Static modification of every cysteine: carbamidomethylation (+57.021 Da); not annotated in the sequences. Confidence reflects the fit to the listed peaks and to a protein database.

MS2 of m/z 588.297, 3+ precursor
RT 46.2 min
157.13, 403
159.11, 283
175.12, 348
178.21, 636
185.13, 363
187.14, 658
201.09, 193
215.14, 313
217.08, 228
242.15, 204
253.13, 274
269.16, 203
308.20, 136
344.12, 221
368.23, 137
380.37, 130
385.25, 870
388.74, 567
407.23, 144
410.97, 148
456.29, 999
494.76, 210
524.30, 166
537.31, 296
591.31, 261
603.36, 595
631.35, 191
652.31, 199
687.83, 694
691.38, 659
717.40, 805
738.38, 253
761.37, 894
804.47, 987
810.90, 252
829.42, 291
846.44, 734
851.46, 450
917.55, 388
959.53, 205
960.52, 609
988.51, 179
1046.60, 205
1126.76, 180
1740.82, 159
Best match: AAVFAEDAHLFDTTVR
Probability correct: 0.99
Formula: C79H119N21O25
Theoretical neutral mass: 1761.8686 Da
Intensity explained: 23%
Cleavages seen: 9 of 15
Neutral mass: 1761.869 Da
Residues the ladder does not order: E6-A8, D12-V15
Fragment ions:
mz,ion
761.37,y13++
687.83,y12++
851.46,y7
175.12,y1
591.31,y5
738.38,y6
810.90,y14++
494.76,y8++
242.15,b3
652.31,y11++
988.51,y8
Apparently also in the isolation window: IAVVHNGIIENFAPLR, 3+, precursor 588.34. Ions: b2 185.13, y3 385.25, y4 456.29, y5 603.36, b7 691.38, y6 717.40, b8 804.47, y7 846.44, b9 917.55, y8 959.53, b10 1046.60

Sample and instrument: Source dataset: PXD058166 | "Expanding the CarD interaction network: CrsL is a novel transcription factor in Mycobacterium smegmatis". This one is from Mycolicibacterium smegmatis. Digestion protease: trypsin. Note that the data were acquired on Orbitrap Fusion Lumos with HCD fragmentation.